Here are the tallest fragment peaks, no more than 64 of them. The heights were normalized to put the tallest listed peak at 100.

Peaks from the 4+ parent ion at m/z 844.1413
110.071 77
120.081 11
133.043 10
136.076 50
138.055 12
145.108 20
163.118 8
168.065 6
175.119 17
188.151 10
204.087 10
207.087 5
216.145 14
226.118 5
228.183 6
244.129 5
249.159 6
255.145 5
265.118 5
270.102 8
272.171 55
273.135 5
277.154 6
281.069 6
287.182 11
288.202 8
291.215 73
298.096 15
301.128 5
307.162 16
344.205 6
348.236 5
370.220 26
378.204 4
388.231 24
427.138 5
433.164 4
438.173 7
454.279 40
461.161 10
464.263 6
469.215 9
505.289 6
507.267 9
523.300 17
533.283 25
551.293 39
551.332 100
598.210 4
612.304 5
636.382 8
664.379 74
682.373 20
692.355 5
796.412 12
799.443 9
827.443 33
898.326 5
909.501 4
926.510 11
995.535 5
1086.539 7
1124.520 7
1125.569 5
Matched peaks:
| m/z | ion |
|---|---|
| 291.215 | y1 +K[iTRAQ4plex] |
| 454.279 | y2 +Y |
| 551.332 | y3 +P |
| 682.373 | y4 +M |
| 796.412 | y5 +N |
| 909.501 | y6 +L |
| 1125.569 | y8 +DT |
| 216.145 | b1 +[iTRAQ4plex]-A |
| 287.182 | b2 +A |
| 388.231 | b3 +T |
| 551.293 | b4 +Y |
| 664.379 | b5 +L |
| 827.443 | b6 +Y |
| 926.510 | b7 +V |
| 1086.539 | b8 +C[Carbamidomethyl] |
| 612.304 | b9++ +H |
| 370.220 | b3-H2O |
| 533.283 | b4-H2O |
| 188.151 | a1 |
| 523.300 | a4 |
| 636.382 | a5 |
| 799.443 | a6 |
| 249.159 | internal YL-CO |
| 265.118 | internal TY |
| 270.102 | internal C[Carbamidomethyl]H-CO |
| 273.135 | internal HY-CO |
| 277.154 | internal YL |
| 298.096 | internal C[Carbamidomethyl]H |
| 301.128 | internal HY |
| 378.204 | internal TYL |
| 427.138 | internal C[Carbamidomethyl]HE |
| 438.173 | internal HEGN |
| 461.161 | internal C[Carbamidomethyl]HY |
| 110.071 | imm. H |
| 133.043 | imm. C(cam) |
| 136.076 | imm. Y |
| 145.108 | whole tag |
Top hit: [iTRAQ4plex]-AATYLYVC[Carbamidomethyl]HYC[Carbamidomethyl]HEGNHQDTLNMPYK[iTRAQ4plex] (99%)
Precursor error: +0.1 ppm | Share of listed intensity explained: 77% | Observed mass: 3372.536 Da | Residues the ladder does not order: Y10-Q17, D18-T19

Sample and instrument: organism=Mus musculus. Recorded for this sample: material: sperm; itraq mix: Cmtm4 knockout and wild type. The sample was digested using trypsin. MS used: Q Exactive.